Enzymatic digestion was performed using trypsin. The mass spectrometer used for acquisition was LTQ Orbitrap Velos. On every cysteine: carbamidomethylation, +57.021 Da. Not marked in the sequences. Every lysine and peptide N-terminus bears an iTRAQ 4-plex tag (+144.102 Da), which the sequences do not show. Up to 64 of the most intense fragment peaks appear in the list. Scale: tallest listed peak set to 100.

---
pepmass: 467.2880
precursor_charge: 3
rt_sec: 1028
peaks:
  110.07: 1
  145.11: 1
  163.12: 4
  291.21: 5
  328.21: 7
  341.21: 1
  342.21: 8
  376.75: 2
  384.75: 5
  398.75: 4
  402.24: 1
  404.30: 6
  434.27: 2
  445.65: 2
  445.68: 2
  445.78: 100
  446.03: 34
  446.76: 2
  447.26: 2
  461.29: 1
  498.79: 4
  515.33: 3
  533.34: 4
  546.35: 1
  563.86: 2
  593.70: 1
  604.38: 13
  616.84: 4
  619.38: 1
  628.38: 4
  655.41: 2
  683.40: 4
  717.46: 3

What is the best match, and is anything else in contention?
EKHLAEIK
ID confidence: strong, 90%

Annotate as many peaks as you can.
110.07 imm(H); 291.21 y1; 342.21 b3++; 398.75 b4++; 404.30 y2; 434.27 b5++; 461.29 p-H2O+++; 498.79 b6++; 515.33 y3-H2O; 533.34 y3; 546.35 b2; 563.86 y7++; 604.38 y4; 655.41 a3; 683.40 b3; 717.46 y5